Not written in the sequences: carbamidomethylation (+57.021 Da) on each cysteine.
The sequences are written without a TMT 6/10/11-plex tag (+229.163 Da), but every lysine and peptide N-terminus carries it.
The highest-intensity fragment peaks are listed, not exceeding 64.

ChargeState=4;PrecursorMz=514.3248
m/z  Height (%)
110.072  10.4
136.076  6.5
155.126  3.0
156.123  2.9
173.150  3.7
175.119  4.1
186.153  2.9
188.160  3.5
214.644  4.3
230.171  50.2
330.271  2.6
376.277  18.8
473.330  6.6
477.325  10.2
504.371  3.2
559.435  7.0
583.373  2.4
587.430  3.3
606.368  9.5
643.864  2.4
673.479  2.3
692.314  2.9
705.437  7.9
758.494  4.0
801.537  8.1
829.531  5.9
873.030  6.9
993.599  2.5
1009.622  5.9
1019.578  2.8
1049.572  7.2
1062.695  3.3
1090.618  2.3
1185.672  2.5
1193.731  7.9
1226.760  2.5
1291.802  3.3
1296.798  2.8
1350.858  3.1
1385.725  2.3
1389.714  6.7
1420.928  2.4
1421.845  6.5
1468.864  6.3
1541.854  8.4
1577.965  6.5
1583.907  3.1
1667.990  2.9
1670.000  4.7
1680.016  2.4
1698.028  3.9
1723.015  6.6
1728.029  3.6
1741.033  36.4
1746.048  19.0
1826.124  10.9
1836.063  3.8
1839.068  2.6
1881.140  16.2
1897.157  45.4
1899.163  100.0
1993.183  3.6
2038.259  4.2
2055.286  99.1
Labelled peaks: [(376.277, "y1"), (477.325, "y2"), (606.368, "y3"), (705.437, "y4"), (1062.695, "y5"), (1296.798, "y7"), (587.430, "b1"), (758.494, "b3"), (829.531, "b4"), (1577.965, "b8"), (559.435, "a1"), (673.479, "a2"), (801.537, "a4"), (136.076, "imm Y"), (230.171, "cleaved tag")]
Peptide call: KNGAYKVETK
Assignment confidence: good
PTMs: only the fixed ones; Formula: C82[13C]16H164N18[15N]4O24; Calculated mass: 2053.2707 Da; Intensity explained: 23%; Bond coverage: 8 of 9; Protein: Cation-independent mannose-6-phosphate receptor (IGF2R, P11717); Observed mass: 2053.270 Da; Residues the ladder does not order: N2-G3

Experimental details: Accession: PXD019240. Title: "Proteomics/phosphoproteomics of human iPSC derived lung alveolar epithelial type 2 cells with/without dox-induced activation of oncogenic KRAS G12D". Organism(s): Homo sapiens. The sample: strain: iPSC line with NKX2-1 GFP and SFTPC tdTomato reporters; material: iPSC-derived alveolar epithelial type 2 cells; genotype: doxycycline-inducible KRAS G12D in AAVS1; extract: whole proteome; tmt mix: doxycycline vs vehicle. Proteolysis was carried out with trypsin. Recorded on Q Exactive HF-X. Multiply charged fragments may be listed at their singly charged m/z, since the data were charge-deconvoluted.